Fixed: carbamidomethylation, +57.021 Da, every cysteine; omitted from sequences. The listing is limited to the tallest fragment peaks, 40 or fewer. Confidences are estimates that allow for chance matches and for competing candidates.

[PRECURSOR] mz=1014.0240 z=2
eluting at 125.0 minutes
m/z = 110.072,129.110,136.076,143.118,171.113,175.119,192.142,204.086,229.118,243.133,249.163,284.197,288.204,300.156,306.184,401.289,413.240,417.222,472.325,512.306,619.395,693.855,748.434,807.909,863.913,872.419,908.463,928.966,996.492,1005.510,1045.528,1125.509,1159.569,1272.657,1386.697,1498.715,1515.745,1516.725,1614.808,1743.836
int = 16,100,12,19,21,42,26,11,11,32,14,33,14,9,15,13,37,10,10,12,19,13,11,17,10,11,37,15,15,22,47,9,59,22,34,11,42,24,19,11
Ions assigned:
175.119	y(1)
288.204	y(2)
401.289	y(3)
472.325	y(4)
619.395	y(5)
748.434	y(6)
908.463	y(7)
1045.528	y(8)
1159.569	y(9)
1272.657	y(10)
1386.697	y(11)
693.855	y(11)²⁺
1515.745	y(12)
1614.808	y(13)
807.909	y(13)²⁺
1743.836	y(14)
872.419	y(14)²⁺
928.966	y(15)²⁺
171.113	b(2)
284.197	b(3)
413.240	b(4)
512.306	b(5)
1498.715	y(12)-NH3
863.913	y(14)-NH3²⁺
143.118	a(2)
1005.510	p-NH3²⁺
229.118	int. EV
243.133	int. IE
110.072	immonium H
Leading candidate: GIIEVENLNHCEFALLR (99%)
Formula: C89H143N25O27S
Calculated monoisotopic mass: 2026.0306 Da
Matched intensity: 73%
Bonds covered: 15 of 16
Taxon: Homo sapiens
Cleavage: one end was not made by the enzyme

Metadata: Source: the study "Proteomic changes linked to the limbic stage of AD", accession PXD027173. The sample comes from Homo sapiens. The sample: material: brain tissue, entorhinal cortex; clinical group: Alzheimer's disease (Braak stage III-IV); extract: NAS-d3 chemical acetylation, unenriched peptides (global proteome and acetylome). Protein cleavage by trypsin. Run on Q Exactive HF, fragmented with HCD.